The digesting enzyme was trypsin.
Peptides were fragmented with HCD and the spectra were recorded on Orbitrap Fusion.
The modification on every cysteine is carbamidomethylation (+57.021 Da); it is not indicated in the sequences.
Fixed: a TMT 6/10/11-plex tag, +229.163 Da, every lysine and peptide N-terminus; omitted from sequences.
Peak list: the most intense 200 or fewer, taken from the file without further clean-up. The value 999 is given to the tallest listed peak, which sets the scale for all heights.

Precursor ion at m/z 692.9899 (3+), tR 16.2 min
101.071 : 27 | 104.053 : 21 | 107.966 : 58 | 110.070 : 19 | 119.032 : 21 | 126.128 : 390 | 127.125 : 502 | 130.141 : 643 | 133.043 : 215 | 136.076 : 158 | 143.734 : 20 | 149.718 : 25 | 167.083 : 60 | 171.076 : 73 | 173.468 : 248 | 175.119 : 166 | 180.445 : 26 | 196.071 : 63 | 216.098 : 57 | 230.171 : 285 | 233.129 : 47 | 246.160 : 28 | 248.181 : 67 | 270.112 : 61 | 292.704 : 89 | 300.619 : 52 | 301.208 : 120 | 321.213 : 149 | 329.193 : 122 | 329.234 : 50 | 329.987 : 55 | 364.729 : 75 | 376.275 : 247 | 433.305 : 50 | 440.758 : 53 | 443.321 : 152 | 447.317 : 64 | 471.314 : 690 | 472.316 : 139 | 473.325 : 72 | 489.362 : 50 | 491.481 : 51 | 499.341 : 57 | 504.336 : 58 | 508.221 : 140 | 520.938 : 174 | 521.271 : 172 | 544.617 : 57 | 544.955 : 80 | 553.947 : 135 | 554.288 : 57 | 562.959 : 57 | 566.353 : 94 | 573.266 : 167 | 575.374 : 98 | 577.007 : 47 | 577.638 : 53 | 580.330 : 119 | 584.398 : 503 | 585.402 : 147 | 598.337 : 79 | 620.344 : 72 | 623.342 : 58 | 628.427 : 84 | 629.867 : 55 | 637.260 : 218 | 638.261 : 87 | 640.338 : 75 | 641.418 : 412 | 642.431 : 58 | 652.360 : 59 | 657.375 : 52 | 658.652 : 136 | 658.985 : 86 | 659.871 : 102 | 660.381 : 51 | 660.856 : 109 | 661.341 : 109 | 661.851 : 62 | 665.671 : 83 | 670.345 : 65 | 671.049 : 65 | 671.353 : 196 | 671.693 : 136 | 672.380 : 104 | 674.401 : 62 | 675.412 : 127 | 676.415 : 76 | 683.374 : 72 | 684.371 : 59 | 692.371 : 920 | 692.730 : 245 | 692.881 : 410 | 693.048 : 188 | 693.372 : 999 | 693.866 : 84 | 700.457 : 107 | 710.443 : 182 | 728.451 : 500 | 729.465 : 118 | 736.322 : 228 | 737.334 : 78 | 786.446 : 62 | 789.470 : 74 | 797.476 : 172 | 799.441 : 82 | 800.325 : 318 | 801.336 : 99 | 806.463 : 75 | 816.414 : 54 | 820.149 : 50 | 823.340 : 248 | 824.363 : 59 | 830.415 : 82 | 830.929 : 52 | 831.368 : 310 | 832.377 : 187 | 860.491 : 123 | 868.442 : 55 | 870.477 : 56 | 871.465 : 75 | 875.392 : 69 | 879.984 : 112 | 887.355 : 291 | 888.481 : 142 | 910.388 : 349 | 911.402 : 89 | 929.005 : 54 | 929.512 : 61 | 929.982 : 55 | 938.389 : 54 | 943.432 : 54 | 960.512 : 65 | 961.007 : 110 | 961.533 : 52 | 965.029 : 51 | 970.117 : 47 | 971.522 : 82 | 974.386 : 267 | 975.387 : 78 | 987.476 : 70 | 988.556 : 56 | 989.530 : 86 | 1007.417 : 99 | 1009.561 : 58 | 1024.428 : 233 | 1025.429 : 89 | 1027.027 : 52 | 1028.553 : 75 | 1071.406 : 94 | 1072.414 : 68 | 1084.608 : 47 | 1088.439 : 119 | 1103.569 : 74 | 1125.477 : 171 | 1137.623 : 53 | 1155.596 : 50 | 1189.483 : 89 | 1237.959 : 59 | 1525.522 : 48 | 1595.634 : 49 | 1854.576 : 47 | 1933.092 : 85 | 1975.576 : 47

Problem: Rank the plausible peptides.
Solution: AGLIGSCTNSSYEDM[Oxidation]AR
How sure: 99%

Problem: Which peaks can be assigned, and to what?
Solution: imm(M) = 104.053; reporter ion = 126.128; reporter ion = 127.125; reporter ion = 130.141; imm(C(cam)) = 133.043; imm(Y) = 136.076; y1 = 175.119; intact tag = 230.171; b1 = 301.208; y3-CH4SO = 329.193; a3 = 443.321; b3 = 471.314; b3 13C = 472.316; y4 = 508.221; y5-CH4SO = 573.266; b4 = 584.398; b4 13C = 585.402; y5 = 637.260; y5 13C = 638.261; b5 = 641.418; a6 = 700.457; b6-H2O = 710.443; b6 = 728.451; y6-CH4SO = 736.322; y6 = 800.325; a7 = 860.491; b7-H2O = 870.477; y7 = 887.355; b7 = 888.481; y8-CH4SO = 910.388; a8 = 961.533; b8-H2O = 971.522; y8 = 974.386; y8 13C = 975.387; b8 = 989.530; y9-CH4SO = 1024.428; y9-CH4SO 13C = 1025.429; y9-NH3 = 1071.406; y9-NH3 13C = 1072.414; y9 = 1088.439; b9 = 1103.569; y10-CH4SO = 1125.477; y10 = 1189.483

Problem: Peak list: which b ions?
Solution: b1, b3, b4, b5, b6, b7, b8 and b9.

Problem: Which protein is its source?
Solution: Aconitate hydratase, mitochondrial (CHLRE_01g042750v5, A0A2K3E7I5), residues 420 to 436.

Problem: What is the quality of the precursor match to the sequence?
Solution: +1.1 ppm, based on a calculated m/z of 692.9891.

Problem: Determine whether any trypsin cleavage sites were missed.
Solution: Missed sites: 0.